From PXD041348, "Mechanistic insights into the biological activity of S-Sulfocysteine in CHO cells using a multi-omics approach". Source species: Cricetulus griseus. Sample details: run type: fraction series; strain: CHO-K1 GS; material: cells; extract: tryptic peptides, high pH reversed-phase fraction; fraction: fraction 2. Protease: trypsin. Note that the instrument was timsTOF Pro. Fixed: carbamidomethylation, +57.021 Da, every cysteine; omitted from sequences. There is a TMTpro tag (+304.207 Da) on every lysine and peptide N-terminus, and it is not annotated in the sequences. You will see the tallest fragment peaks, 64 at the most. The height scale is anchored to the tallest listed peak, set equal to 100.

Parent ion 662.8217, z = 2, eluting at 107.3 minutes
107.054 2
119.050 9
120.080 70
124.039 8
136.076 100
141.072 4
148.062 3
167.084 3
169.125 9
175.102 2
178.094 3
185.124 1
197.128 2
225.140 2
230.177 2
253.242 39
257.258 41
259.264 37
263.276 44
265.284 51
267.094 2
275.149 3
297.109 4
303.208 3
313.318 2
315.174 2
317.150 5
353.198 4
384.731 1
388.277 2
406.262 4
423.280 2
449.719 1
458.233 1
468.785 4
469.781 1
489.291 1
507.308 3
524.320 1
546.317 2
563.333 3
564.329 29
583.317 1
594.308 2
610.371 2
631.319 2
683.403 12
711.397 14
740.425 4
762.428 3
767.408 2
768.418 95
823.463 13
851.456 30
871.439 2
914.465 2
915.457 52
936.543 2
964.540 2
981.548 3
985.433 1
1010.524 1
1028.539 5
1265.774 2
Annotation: y2 at 297.109 | b1 at 406.262 | b2 at 507.308 | b3 at 564.329 | b4 at 711.397 | b5 at 768.418 | b6 at 915.457 | b7 at 1028.539 | b3-H2O at 546.317 | b6-CH4SO at 851.456 | b7-CH4SO at 964.540 | b7-H2O at 1010.524 | a4 at 683.403 | a5 at 740.425 | imm(F) at 120.080 | imm(Y) at 136.076
Top candidate: TTGFGM(ox)IYD (near certain, 99%)
Molecular formula: C53[13C]7H90N10[15N]2O19S | Precursor error: -4.0 ppm | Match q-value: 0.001 | Neutral mass: 1323.629 Da | Peptide ends: one end was not made by the enzyme | Order taken from the database: Y8-D9